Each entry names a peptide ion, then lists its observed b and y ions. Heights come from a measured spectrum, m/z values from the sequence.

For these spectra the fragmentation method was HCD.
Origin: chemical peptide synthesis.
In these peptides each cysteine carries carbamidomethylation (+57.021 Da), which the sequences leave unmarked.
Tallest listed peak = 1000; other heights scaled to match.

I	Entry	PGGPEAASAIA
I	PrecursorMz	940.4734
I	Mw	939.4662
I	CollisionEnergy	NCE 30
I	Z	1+
m/z       Rel. Int. assignment
-----------------------------
509.235   1000      b6
580.273   750       b7
438.198   690       b5
738.342   680       b9
851.426   410       b10
667.305   300       b8
212.103   110       b3
END

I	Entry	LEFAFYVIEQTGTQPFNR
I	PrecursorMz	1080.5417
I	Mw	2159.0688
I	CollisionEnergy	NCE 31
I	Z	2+
m/z       Rel. Int. assignment
-----------------------------
533.283   1000      y4
1290.644  550       y11
1177.560  490       y10
819.411   420       y7
1048.517  380       y9
920.458   370       y8
1389.712  300       y12
243.134   290       b2
390.202   260       b3
870.440   180       b7
461.239   170       b4
771.371   150       b6
1552.775  150       y13
661.342   130       y5
762.389   120       y6
175.119   110       y1
608.308   100       b5
289.162   70        y2
983.524   60        b8
436.230   40        y3
1699.844  40        y14
1112.566  20        b9
END

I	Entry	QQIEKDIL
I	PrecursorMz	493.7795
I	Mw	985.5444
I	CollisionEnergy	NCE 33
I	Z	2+
m/z       Rel. Int. assignment
-----------------------------
132.102   1000      y1
488.308   484       y4
617.350   406       y5
730.435   312       y6
257.124   281       b2
245.186   203       y2
428.232   156       b7++
742.373   156       b6
365.721   62        y6++
371.690   62        b6++
627.346   62        b5
370.208   47        b3
499.251   47        b4
855.457   47        b7
END

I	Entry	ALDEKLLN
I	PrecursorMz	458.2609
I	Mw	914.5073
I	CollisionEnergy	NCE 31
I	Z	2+
m/z       Rel. Int. assignment
-----------------------------
731.393   1000      y6
133.061   571       y1
185.128   539       b2
616.366   286       y5
670.377   198       b6
487.324   176       y4
359.229   99        y3
246.145   88        y2
300.155   88        b3
783.461   77        b7
422.742   66        y7++
END